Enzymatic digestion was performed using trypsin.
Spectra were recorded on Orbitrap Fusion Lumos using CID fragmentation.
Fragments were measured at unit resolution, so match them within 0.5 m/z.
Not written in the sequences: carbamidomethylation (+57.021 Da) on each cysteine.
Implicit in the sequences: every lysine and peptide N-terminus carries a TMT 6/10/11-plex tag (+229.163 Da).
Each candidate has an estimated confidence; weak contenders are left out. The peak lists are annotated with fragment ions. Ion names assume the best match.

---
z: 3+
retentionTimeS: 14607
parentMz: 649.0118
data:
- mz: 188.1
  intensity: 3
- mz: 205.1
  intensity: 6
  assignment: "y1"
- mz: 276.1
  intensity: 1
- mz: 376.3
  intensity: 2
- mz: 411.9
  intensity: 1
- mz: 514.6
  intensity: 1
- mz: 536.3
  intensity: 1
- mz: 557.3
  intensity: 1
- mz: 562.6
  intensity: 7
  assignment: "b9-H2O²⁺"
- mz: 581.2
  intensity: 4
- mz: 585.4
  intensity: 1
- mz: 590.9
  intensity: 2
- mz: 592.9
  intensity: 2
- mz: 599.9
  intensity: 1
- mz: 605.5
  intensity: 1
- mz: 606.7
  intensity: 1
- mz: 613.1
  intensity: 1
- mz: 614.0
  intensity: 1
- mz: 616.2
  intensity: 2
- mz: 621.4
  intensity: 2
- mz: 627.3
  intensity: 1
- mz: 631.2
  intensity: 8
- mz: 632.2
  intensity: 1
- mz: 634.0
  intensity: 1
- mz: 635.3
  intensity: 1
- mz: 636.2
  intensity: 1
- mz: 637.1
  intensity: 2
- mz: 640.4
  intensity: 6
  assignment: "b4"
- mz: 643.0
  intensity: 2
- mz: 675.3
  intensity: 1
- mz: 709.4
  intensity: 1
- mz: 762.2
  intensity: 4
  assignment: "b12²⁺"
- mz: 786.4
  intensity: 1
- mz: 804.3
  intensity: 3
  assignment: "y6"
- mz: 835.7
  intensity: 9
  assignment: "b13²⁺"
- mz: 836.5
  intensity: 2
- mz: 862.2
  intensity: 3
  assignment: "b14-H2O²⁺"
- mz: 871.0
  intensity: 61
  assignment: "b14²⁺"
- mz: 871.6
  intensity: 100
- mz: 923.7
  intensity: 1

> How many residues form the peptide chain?
A total of 15 residues.

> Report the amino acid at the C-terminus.
W, tryptophan.

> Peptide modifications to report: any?
The answer is no.

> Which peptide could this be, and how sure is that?
LIALSIDSVEDHFAW
ID confidence: 99%
Lower-ranked matches: none

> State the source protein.
Peroxiredoxin-6 (Prdx6, O35244), residues 68 to 82.